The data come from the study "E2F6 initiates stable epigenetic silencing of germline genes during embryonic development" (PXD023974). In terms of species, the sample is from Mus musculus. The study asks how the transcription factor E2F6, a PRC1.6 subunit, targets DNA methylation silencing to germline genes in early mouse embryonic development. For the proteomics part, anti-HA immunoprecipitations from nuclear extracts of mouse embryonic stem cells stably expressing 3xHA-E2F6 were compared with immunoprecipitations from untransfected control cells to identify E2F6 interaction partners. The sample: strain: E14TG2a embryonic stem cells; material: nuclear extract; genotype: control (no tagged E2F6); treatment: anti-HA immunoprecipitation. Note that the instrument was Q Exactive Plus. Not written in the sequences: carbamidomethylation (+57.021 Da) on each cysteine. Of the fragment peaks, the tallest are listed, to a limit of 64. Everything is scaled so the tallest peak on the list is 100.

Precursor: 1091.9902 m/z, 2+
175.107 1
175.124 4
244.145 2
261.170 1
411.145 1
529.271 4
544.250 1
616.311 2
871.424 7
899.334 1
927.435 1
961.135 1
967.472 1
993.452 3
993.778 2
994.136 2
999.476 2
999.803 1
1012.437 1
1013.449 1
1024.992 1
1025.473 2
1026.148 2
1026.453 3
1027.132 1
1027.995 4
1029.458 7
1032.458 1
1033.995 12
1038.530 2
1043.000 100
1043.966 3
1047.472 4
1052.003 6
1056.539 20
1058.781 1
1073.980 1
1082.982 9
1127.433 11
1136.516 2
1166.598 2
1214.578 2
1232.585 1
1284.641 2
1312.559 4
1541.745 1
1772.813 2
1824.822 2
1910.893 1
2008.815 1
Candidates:
1) SRS(ph)GSSQELDGKPSASPQER, probability 0.60
2) S(ph)RSGSSQELDGKPSASPQER, probability 0.15
3) SRSGSS(ph)QELDGKPSASPQER, probability 0.15
4) SRSGS(ph)SQELDGKPSASPQER, probability 0.10
Positional isomers that this scan does not fully resolve.
Taxon: Mus musculus
Observed mass: 2181.966 Da
Peaks accounted for for the first candidate: y1 = 175.124, y4 = 529.271, y5 = 616.311, y8 = 871.424, y10 = 1056.539, y12 = 1284.641, y14 = 1541.745, y17 = 1772.813, b2 = 244.145, b3 = 411.145, b8 = 899.334, b9 = 1012.437, b10 = 1127.433, b12 = 1312.559, b19 = 2008.815, y10-H2O = 1038.530, y19-H3PO4 2+ = 999.476, b6-H3PO4 = 544.250, b10-H3PO4 = 1029.458, b12-H3PO4 = 1214.578, b19-H3PO4 = 1910.893, precursor-H3PO4 2+ = 1043.000, precursor-H2O 2+ = 1082.982, b9 M+1 = 1013.449